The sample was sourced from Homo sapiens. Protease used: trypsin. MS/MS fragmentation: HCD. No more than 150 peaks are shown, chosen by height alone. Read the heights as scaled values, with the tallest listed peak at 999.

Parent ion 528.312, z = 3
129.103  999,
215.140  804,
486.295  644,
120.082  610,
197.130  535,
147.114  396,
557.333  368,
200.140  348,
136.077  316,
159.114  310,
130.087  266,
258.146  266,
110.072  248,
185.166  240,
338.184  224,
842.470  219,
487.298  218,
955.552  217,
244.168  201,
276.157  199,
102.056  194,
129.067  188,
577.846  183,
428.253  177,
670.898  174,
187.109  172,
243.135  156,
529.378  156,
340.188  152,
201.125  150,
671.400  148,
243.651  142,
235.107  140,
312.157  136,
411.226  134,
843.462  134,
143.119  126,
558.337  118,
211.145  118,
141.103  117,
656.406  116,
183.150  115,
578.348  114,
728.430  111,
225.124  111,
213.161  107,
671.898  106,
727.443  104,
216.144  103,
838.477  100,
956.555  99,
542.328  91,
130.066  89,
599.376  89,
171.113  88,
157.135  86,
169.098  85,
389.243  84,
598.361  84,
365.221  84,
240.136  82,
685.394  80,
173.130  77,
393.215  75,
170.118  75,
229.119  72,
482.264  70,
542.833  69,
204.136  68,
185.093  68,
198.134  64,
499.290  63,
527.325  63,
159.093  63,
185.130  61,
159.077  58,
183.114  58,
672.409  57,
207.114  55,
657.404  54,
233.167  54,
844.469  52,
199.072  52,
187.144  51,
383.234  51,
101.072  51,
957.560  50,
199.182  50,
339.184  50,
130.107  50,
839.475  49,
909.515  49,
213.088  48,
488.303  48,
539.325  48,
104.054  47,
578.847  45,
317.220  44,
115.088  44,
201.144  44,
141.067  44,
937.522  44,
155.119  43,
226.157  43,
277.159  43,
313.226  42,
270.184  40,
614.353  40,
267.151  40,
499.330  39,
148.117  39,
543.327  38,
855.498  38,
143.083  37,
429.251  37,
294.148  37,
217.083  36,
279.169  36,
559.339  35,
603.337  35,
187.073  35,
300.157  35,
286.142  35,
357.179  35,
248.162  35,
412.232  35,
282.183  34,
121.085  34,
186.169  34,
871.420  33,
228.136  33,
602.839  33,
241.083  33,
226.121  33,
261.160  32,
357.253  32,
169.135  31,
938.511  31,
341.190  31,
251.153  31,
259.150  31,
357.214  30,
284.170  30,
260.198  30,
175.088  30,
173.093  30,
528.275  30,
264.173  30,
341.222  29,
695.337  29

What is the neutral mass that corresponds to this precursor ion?
1581.914 Da, i.e. (m/z − 1.00728) × 3.

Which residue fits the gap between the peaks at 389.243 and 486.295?
Gap: 97.052 | Match: proline (P) | Residue mass: 97.053

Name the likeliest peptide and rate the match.
EISVAKIDAVAPLEK
ID confidence: confident

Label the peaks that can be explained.
102.056 is a1, 129.103 is y1-H2O, 130.087 is y1-NH3, 130.107 is y1-H2O 13C, 147.114 is y1, 148.117 is y1 13C, 215.140 is a2, 216.144 is a2 13C, 225.124 is b2-H2O, 243.135 is b2, 243.651 is y4^2+, 258.146 is y2-H2O, 259.150 is y2-H2O 13C, 276.157 is y2, 277.159 is y2 13C, 279.169 is y5^2+, 282.183 is internal-APL, 286.142 is internal-DAV, 300.157 is internal-IDA, 312.157 is b3-H2O, 313.226 is internal-AKI, 340.188 is internal-PLE, 341.190 is internal-PLE 13C, 357.179 is internal-DAVA, 357.214 is internal-KID, 389.243 is y3, 411.226 is b4-H2O, 412.232 is b4-H2O 13C, 428.253 is internal-AKID, 482.264 is b5-H2O, 486.295 is y4, 487.298 is y4 13C, 488.303 is y4 13C2, 539.325 is y5-H2O, 542.328 is y10^2+, 542.833 is y10^2+ 13C, 557.333 is y5, 558.337 is y5 13C, 559.339 is y5 13C2, 577.846 is y11^2+, 578.348 is y11^2+ 13C, 578.847 is y11^2+ 13C2, 656.406 is y6, 657.404 is y6 13C, 670.898 is y13^2+, 671.400 is y13^2+ 13C, 671.898 is y13^2+ 13C2, 727.443 is y7, 838.477 is b8-H2O, 839.475 is b8-H2O 13C, 842.470 is y8, 909.515 is b9-H2O, 955.552 is y9, 956.555 is y9 13C, 957.560 is y9 13C2

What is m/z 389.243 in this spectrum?
m/z 389.243, ion y3, the last 3 residues (LEK), charge 1+.

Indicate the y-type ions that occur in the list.
y1, y2, y3, y4, y5, y6, y7, y8, y9, y10, y11 and y13.

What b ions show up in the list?
b2.

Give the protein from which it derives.
Alcohol dehydrogenase 6 (ADH6, P28332), residues 155 to 169.